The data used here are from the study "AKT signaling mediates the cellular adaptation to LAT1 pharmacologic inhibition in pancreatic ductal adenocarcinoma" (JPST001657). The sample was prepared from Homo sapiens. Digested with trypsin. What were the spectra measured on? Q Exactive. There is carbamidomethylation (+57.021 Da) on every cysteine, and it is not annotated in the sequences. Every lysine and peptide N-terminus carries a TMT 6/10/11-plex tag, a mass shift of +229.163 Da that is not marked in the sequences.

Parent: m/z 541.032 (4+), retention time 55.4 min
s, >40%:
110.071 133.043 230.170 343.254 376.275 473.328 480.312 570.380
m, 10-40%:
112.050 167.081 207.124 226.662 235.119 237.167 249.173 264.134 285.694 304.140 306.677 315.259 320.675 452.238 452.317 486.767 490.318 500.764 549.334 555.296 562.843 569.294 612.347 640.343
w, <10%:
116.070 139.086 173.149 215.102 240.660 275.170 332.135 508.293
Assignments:
ion	m/z
y2	473.328
intact tag	230.170
y1	376.275
immonium H	110.071
b2	480.312
b1	343.254
y3	570.380
immonium C(cam)	133.043
b3	640.343
a1	315.259
int. PH	235.119
a2	452.317
a3	612.347
b6-H3PO4^2+	452.238
y3^2+	285.694
b3^2+	320.675
b8-H3PO4^2+	569.294
int. PH-CO	207.124
y2^2+	237.167
b7-H3PO4^2+	500.764
b2^2+	240.660
Top hit: LHCPPS(+79.97)PHLENPPK - 99%
PTMs: phosphorylation on S6
Matched intensity: 75%
Backbone bonds with an ion: 6 of 13
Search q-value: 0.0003
Residues whose order the peaks leave open: P4-N11